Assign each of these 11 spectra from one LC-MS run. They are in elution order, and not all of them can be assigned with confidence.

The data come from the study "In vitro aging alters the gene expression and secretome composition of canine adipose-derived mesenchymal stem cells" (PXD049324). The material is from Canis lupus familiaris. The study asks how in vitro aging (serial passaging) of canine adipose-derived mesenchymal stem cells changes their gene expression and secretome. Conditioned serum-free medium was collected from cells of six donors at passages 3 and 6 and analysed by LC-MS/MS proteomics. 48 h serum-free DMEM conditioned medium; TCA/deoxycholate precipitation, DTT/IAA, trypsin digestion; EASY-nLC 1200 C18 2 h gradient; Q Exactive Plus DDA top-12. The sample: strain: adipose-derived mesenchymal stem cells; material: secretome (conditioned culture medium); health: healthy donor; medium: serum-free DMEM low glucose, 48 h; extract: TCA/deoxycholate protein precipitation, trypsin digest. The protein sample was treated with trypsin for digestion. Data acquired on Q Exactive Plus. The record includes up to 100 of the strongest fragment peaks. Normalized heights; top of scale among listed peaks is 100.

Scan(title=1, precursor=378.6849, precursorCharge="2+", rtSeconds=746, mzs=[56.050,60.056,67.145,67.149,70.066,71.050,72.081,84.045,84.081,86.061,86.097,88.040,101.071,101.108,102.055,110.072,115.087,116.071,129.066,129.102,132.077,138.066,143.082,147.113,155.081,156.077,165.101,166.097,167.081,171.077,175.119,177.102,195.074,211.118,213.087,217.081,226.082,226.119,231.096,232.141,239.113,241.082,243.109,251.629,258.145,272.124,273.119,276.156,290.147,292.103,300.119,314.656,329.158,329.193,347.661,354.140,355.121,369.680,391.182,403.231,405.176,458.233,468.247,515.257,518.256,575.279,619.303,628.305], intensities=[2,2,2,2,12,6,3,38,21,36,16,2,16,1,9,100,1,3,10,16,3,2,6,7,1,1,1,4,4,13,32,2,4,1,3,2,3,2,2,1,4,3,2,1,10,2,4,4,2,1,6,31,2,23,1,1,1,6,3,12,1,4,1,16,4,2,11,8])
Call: GAP[Oxidation]GEPGR
Estimated probability: 75%
Neutral mass: 755.355 Da
Interpreted peaks: imm(P) = 70.066 | imm(E-H2O) = 84.045 | a(2) = 101.071 | imm(E) = 102.055 | b(2) = 129.066 | y(1) = 175.119 | y(2) = 232.141 | int P[Oxidation]GE = 300.119 | y(6)++ = 314.656 | y(3) = 329.193 | parent-H2O++ = 369.680 | y(4) = 458.233 | y(5) = 515.257 | y(6) = 628.305

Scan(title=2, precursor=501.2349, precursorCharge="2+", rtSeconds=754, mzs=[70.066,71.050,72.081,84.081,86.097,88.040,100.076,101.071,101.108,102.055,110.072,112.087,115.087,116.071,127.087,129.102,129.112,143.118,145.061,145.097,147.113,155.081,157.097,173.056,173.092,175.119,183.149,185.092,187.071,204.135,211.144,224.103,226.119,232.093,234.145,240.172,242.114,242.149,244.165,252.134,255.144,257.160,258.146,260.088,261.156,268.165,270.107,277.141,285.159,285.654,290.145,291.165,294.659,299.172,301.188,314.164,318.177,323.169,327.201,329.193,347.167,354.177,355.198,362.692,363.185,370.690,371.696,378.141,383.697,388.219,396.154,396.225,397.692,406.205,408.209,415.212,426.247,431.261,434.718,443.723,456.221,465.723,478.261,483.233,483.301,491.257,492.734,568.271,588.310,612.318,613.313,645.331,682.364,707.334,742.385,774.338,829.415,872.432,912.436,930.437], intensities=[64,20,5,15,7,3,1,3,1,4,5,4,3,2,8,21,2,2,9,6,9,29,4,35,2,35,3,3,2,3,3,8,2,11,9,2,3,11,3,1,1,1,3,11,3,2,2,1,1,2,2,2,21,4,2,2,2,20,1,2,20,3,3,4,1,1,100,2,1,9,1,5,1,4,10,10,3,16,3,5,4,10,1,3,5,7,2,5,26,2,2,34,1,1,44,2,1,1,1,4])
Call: DGSPGP[Oxidation]KGDR
Estimated probability: 70%
Neutral mass: 1000.455 Da
Interpreted peaks: imm(P) = 70.066 | imm(K-NH3) = 84.081 | a(1) = 88.040 | imm(K) = 101.108 | imm(R-NH3) = 112.087 | int PG-CO = 127.087 | imm(R) = 129.112 | a(2) = 145.061 | int PG = 155.081 | int SP-CO = 157.097 | b(2) = 173.056 | y(1) = 175.119 | int SP = 185.092 | int GSP-H2O = 224.103 | a(3) = 232.093 | int GSP = 242.114 | int P[Oxidation]K = 242.149 | b(3) = 260.088 | y(5)-H2O++ = 285.654 | y(2) = 290.145 | y(5)++ = 294.659 | int GP[Oxidation]K = 299.172 | y(6)-H2O++ = 314.164 | y(6)++ = 323.169 | y(3) = 347.167 | y(7)-H2O++ = 362.692 | y(7)-NH3++ = 363.185 | y(7)++ = 371.696 | b(5)-H2O = 396.154 | int PGP[Oxidation]K = 396.225 | y(8)-H2O++ = 406.205 | y(8)++ = 415.212 | y(9)-H2O++ = 434.718 | y(9)++ = 443.723 | int PGP[Oxidation]KGD = 568.271 | y(5) = 588.310 | y(6) = 645.331 | y(7) = 742.385 | y(8) = 829.415

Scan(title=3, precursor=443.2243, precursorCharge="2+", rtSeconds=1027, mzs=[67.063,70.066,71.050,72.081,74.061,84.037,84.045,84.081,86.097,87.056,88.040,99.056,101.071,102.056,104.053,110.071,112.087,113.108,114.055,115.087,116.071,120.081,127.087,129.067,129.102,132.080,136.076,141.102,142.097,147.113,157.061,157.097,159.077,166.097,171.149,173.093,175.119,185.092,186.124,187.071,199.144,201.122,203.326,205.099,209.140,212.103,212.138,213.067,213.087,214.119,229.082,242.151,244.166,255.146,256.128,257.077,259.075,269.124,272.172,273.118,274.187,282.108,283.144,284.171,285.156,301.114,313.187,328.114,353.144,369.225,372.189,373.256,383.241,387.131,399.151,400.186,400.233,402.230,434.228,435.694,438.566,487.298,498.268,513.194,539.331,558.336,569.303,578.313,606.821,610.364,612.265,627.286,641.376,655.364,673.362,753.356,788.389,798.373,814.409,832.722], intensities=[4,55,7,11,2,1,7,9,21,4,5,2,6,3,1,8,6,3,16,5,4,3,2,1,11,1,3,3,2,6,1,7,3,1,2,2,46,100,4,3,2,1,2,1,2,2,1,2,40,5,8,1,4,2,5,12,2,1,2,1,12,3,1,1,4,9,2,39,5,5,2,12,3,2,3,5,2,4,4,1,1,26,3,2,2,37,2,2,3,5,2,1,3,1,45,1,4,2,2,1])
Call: [Delta:H(2)C(2)]-ADDANVVR
Estimated probability: 90%
Neutral mass: 884.434 Da
Interpreted peaks: a(1) = 70.066 | imm(V) = 72.081 | imm(N) = 87.056 | imm(D) = 88.040 | imm(R-NH3) = 112.087 | int DA-CO = 159.077 | int VV-CO = 171.149 | y(1) = 175.119 | a(2) = 185.092 | int NV-CO = 186.124 | int DA = 187.071 | int VV = 199.144 | b(2) = 213.087 | int NV = 214.119 | y(2) = 274.187 | int ANV = 285.156 | int DAN = 301.114 | int NVV = 313.187 | b(3) = 328.114 | y(3) = 373.256 | b(4) = 399.151 | y(4) = 487.298 | b(5) = 513.194 | y(5) = 558.336 | b(6) = 612.265 | y(6) = 673.362 | y(7) = 788.389

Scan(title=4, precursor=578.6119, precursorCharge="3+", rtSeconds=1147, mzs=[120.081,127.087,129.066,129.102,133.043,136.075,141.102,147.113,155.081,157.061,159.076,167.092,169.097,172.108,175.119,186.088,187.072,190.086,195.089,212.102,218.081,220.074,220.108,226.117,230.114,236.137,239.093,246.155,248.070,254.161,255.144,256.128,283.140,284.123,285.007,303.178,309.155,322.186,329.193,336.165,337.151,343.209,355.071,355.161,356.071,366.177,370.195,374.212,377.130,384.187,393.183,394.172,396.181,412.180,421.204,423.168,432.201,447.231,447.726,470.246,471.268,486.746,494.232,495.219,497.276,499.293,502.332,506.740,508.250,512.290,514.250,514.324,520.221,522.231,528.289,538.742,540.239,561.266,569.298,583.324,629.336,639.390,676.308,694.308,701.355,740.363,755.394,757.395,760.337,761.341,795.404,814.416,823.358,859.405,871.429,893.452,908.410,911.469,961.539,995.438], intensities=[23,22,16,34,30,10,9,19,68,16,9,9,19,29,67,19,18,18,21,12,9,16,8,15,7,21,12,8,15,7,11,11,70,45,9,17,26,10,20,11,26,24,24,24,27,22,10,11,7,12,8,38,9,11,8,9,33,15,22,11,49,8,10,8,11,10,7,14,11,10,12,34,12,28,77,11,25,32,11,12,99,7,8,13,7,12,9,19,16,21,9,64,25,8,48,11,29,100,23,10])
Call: QGPAGEPGEPGQTGPAGAR
Estimated probability: 99%
Elemental formula: C71H112N24O27
Protein's organism: Canis lupus
Neutral mass: 1732.814 Da
Interpreted peaks: int GP-CO = 127.087 | int AG = 129.066 | int PA-CO = 141.102 | int GP = 155.081 | int TG = 159.076 | int PA = 169.097 | y(1) = 175.119 | b(2) = 186.088 | int GE = 187.072 | int QT-H2O = 212.102 | int GPA = 226.117 | int QT = 230.114 | y(5)++ = 236.137 | y(2) = 246.155 | a(3) = 255.144 | int TGP = 256.128 | b(3) = 283.140 | int GEP = 284.123 | y(3) = 303.178 | b(4)-H2O = 336.165 | b(4)-NH3 = 337.151 | int PAGE = 355.161 | y(8)-H2O++ = 370.195 | y(4) = 374.212 | int PGQT = 384.187 | b(5)-NH3 = 394.172 | int EPGQ = 412.180 | y(10)-H2O++ = 447.231 | y(10)-NH3++ = 447.726 | y(5) = 471.268 | b(6)-H2O = 522.231 | y(6) = 528.289 | b(6) = 540.239 | y(7) = 629.336 | b(8)-H2O = 676.308 | y(8)-NH3 = 740.363 | y(8) = 757.395 | y(9) = 814.416 | b(9) = 823.358 | y(10)-H2O = 893.452 | y(10) = 911.469

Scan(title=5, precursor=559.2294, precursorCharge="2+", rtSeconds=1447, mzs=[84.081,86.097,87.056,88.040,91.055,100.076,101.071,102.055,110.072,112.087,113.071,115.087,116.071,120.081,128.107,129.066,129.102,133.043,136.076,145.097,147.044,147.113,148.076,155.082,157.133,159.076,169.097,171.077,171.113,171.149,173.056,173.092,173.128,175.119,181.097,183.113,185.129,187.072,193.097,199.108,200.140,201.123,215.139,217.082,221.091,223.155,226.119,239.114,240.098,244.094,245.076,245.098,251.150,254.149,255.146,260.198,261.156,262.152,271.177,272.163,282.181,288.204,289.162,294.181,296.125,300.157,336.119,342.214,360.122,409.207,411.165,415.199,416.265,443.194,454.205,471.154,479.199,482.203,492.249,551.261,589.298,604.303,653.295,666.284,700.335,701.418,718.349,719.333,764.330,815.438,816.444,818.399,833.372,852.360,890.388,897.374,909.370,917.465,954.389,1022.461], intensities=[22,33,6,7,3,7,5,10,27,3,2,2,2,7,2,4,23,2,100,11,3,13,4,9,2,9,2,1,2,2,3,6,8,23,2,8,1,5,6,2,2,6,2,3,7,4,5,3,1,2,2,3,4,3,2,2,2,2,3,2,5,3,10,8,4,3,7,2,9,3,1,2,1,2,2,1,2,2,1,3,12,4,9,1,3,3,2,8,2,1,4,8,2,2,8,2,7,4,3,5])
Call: YGDEPM[Oxidation]DFK
Estimated probability: 80%
Competing matches: YGDEP[Oxidation]MDFK (10%)
The peaks do not settle the modification site.
Protein's organism: Canis lupus
Neutral mass: 1116.444 Da
Interpreted peaks under the best match: imm(K-NH3) = 84.081 | imm(D) = 88.040 | imm(E) = 102.055 | imm(F) = 120.081 | y(1)-H2O = 129.102 | imm(Y) = 136.076 | y(1) = 147.113 | a(2) = 193.097 | b(2) = 221.091 | y(2) = 294.181 | b(3) = 336.119 | int PM[Oxidation]D = 360.122 | y(3) = 409.207 | y(5)-CH4SO = 589.298 | y(5) = 653.295 | y(6)-H2O = 764.330 | y(7)-CH4SO = 833.372 | y(8)-CH4SO = 890.388 | y(7) = 897.374 | y(8) = 954.389

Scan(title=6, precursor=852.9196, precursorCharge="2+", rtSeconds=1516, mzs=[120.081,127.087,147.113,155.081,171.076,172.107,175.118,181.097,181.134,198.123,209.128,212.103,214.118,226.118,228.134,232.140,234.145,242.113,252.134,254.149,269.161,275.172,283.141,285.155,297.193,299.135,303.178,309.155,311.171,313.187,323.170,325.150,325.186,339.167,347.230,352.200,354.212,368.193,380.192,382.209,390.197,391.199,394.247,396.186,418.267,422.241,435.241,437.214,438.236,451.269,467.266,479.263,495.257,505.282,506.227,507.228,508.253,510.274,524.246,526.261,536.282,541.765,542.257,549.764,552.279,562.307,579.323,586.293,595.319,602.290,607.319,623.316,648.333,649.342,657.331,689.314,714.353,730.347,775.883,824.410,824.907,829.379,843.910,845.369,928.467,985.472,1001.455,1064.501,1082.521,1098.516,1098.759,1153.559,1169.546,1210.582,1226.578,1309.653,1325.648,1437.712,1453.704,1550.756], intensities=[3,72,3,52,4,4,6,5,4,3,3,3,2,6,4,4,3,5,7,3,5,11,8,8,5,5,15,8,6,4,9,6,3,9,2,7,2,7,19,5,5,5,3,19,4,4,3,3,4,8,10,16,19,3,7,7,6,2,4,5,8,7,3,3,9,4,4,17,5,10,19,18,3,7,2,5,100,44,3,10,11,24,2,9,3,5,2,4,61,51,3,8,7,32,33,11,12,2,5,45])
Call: unknown
Neutral mass: 1703.825 Da

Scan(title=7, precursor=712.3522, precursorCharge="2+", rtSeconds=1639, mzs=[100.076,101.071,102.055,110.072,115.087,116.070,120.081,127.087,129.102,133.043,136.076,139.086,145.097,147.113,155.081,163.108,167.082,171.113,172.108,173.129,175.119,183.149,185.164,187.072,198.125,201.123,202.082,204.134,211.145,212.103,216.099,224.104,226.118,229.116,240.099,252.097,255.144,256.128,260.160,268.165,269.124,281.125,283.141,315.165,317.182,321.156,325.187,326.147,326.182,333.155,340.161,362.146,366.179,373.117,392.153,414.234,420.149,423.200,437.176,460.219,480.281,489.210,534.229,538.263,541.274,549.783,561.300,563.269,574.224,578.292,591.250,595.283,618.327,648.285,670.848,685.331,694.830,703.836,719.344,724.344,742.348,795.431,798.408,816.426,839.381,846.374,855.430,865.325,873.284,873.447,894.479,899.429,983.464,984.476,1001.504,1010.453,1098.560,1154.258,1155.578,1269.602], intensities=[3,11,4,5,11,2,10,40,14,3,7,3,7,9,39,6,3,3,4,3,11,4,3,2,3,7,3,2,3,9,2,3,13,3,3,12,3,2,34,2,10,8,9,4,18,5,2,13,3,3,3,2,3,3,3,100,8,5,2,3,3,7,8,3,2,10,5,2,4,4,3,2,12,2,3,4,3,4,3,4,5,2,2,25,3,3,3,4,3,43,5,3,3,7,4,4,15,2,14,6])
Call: GPNGPQGPTGFPGP[Oxidation]K
Estimated probability: 75%
Neutral mass: 1422.690 Da
Interpreted peaks: imm(Q) = 101.071 | imm(F) = 120.081 | a(2) = 127.087 | y(1)-H2O = 129.102 | y(1) = 147.113 | b(2) = 155.081 | int PQ-CO = 198.125 | int PN = 212.103 | int PQ = 226.118 | b(3)-NH3 = 252.097 | int GPT = 256.128 | y(2) = 260.160 | b(3) = 269.124 | int GPQ = 283.141 | y(3) = 317.182 | b(4) = 326.147 | int GPQG = 340.161 | int PNGP = 366.179 | y(4) = 414.234 | b(5) = 423.200 | b(6)-NH3 = 534.229 | int PQGPTG = 538.263 | y(11)-NH3++ = 541.274 | y(11)++ = 549.783 | y(5) = 561.300 | y(12)++ = 578.292 | b(7)-NH3 = 591.250 | y(6) = 618.327 | parent-NH3++ = 703.836 | y(8)-H2O = 798.408 | y(8) = 816.426 | b(10)-NH3 = 846.374 | y(9)-H2O = 855.430 | y(9) = 873.447 | y(10)-NH3 = 984.476 | y(10) = 1001.504 | y(11) = 1098.560 | y(12) = 1155.578

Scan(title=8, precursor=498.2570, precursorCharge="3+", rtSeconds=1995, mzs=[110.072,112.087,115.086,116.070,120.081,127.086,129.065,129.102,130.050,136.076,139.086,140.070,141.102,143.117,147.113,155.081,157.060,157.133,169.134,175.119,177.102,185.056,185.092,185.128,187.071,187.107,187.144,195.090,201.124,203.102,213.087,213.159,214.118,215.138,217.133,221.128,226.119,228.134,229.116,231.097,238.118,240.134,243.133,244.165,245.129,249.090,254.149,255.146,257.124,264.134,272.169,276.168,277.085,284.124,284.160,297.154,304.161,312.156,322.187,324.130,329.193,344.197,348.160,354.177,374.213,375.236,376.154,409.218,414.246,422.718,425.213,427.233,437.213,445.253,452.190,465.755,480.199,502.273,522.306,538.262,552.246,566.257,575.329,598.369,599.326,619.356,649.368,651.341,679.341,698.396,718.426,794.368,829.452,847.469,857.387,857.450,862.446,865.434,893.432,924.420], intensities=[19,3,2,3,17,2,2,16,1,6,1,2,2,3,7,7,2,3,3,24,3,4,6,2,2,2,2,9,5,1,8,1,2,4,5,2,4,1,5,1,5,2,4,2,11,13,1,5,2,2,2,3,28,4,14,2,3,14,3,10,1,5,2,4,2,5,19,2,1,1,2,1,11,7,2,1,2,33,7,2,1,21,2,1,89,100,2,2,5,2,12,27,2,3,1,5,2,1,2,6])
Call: HGELELDVPGAQAR selected as M+1
Estimated probability: 99%
Elemental formula: C63H102N20O22
Neutral mass: 1491.749 Da (M+1 peak)
Interpreted peaks: imm(H) = 110.072 | imm(R-NH3) = 112.087 | y(1) = 175.119 | b(2) = 195.090 | int PGA = 226.119 | int VPG = 254.149 | int GAQ = 257.124 | int DVP = 312.156 | b(3) = 324.130 | int PGAQ = 354.177 | y(3) = 374.213 | a(4) = 409.218 | int PGAQA = 425.213 | b(4) = 437.213 | y(4) = 445.253 | y(5) = 502.273 | a(5) = 538.262 | b(5) = 566.257 | y(6) = 599.326 | a(6) = 651.341 | b(6) = 679.341 | y(7) = 698.396 | b(7) = 794.368 | b(8) = 893.432

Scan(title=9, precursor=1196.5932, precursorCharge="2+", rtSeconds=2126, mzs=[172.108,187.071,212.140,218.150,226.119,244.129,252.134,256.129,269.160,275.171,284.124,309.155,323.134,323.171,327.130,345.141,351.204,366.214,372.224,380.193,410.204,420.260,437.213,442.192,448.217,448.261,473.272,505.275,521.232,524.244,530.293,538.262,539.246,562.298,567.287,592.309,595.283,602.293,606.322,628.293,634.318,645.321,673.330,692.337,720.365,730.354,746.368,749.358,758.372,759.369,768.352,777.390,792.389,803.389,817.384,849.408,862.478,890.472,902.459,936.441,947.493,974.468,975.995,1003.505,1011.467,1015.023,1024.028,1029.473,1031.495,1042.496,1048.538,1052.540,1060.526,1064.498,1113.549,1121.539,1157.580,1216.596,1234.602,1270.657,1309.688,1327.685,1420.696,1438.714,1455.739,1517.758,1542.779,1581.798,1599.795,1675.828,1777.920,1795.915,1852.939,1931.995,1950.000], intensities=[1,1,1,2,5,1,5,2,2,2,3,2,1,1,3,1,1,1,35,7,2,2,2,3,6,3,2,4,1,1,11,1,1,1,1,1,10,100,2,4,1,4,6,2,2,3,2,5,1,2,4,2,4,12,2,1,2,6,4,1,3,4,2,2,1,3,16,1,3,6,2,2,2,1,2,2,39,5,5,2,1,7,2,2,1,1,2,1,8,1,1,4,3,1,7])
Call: GETGPPGPVGSQGLPGTVGTDGTPGAK selected as M+1
Estimated probability: 99%
Elemental formula: C101H163N29O38
Protein's organism: Canis lupus
Neutral mass: 2391.172 Da (M+1 peak)
Interpreted peaks: b(2) = 187.071 | y(2) = 218.150 | int PGA = 226.119 | int VGS = 244.129 | int GPP = 252.134 | int TGP = 256.129 | y(3) = 275.171 | int GPPG = 309.155 | b(4)-H2O = 327.130 | b(4) = 345.141 | int PGPV = 351.204 | y(4) = 372.224 | b(5) = 442.192 | y(5) = 473.272 | int PPGPVG = 505.275 | b(6)-H2O = 521.232 | y(6) = 530.293 | b(6) = 539.246 | y(7)-NH3 = 628.293 | y(7) = 645.321 | y(8) = 746.368 | b(9) = 792.389 | y(9) = 803.389 | b(10) = 849.408 | y(10) = 902.459 | b(11) = 936.441 | y(11) = 1003.505 | y(23)-H2O++ = 1015.023 | y(23)++ = 1024.028 | y(24)++ = 1052.540 | y(12) = 1060.526 | b(12) = 1064.498 | y(13) = 1157.580 | b(14)-H2O = 1216.596 | b(14) = 1234.602 | y(14) = 1270.657 | y(15) = 1327.685 | y(16)-NH3 = 1438.714 | y(16) = 1455.739 | y(17) = 1542.779 | y(18)-H2O = 1581.798 | y(18) = 1599.795 | y(20)-H2O = 1777.920 | y(20) = 1795.915 | y(21) = 1852.939 | y(22)-H2O = 1931.995 | y(22) = 1950.000

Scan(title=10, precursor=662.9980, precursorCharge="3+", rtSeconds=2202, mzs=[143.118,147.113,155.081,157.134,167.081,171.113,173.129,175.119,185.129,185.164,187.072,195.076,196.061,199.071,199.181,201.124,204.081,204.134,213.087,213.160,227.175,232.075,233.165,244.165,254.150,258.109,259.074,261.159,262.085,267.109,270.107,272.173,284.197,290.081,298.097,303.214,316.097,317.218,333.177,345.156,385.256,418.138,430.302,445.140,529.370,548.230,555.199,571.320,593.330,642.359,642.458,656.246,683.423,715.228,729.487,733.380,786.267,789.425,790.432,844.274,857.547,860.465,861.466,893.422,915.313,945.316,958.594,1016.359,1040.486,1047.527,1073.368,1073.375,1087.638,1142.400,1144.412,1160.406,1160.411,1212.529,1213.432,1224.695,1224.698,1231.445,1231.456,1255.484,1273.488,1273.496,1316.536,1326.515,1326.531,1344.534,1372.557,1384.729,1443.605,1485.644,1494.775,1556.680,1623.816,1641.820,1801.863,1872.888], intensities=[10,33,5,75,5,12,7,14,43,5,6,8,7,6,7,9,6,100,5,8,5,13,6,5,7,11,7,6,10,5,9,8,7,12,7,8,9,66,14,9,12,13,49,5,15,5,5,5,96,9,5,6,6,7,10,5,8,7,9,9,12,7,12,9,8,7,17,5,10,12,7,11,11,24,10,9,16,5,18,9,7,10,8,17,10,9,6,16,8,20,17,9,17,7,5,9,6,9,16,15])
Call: IAC[Carbamidomethyl]EQC[Carbamidomethyl]HETGASLVLLGK selected as M+1
Estimated probability: 99%
Elemental formula: C83H140N24O28S2
Protein's organism: Canis lupus
Neutral mass: 1985.972 Da (M+1 peak)
Interpreted peaks: int LG-CO = 143.118 | y(1) = 147.113 | a(2) = 157.134 | int LG = 171.113 | int SL-CO = 173.129 | b(2) = 185.129 | int LV-CO = 185.164 | int LL-CO = 199.181 | int SL = 201.124 | int AC[Carbamidomethyl]-CO = 204.081 | y(2) = 204.134 | int LV = 213.160 | int LL = 227.175 | int AC[Carbamidomethyl] = 232.075 | int EQ = 258.109 | int C[Carbamidomethyl]E-CO = 262.085 | int HE = 267.109 | int LLG = 284.197 | int C[Carbamidomethyl]E = 290.081 | int C[Carbamidomethyl]H = 298.097 | y(3) = 317.218 | b(3) = 345.156 | int C[Carbamidomethyl]EQ = 418.138 | y(4) = 430.302 | y(5) = 529.370 | int EQC[Carbamidomethyl]H = 555.199 | y(6) = 642.458 | y(7) = 729.487 | y(9) = 857.547 | y(10) = 958.594 | y(11) = 1087.638 | y(12) = 1224.695 | a(12) = 1316.536 | b(12)-H2O = 1326.515 | b(12) = 1344.534 | y(13) = 1384.729 | y(14)-H2O = 1494.775 | b(14) = 1556.680 | y(15)-H2O = 1623.816 | y(15) = 1641.820 | y(16) = 1801.863 | y(17) = 1872.888

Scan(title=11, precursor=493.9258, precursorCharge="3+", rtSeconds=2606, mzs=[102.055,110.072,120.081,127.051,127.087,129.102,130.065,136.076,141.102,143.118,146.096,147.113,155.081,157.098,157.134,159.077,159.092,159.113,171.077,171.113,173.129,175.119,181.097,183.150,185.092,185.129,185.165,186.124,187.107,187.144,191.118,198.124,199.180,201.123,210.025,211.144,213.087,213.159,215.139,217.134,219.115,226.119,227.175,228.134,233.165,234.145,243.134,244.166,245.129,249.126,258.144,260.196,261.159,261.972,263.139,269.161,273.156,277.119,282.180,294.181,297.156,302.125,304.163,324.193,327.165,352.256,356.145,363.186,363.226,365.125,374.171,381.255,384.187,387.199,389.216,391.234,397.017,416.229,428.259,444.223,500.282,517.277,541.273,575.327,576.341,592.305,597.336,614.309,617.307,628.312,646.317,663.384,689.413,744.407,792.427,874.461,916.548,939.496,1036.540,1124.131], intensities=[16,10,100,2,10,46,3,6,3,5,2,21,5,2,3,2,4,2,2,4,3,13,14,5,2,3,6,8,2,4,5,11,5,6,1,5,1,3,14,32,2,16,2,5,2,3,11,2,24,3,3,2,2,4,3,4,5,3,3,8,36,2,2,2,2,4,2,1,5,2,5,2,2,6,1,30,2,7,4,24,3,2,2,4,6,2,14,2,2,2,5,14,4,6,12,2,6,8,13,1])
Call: [Delta:H(2)C(2)]-QAAFPFESGKPFK
Estimated probability: 90%
Neutral mass: 1478.756 Da
Interpreted peaks: imm(E) = 102.055 | imm(F) = 120.081 | a(1) = 127.087 | y(1)-H2O = 129.102 | y(1) = 147.113 | b(1) = 155.081 | int GK = 186.124 | int AF-CO = 191.118 | a(2) = 198.124 | int FP-CO = 217.134 | int AF = 219.115 | b(2) = 226.119 | int FP = 245.129 | a(3) = 269.161 | int SGK = 273.156 | int FE = 277.119 | y(2) = 294.181 | b(3) = 297.156 | int PFE = 374.171 | y(3) = 391.234 | a(4) = 416.229 | b(4) = 444.223 | b(5) = 541.273 | y(10)++ = 592.305 | int PFESGK = 646.317 | y(6) = 663.384 | y(7) = 792.427 | y(8) = 939.496 | y(9) = 1036.540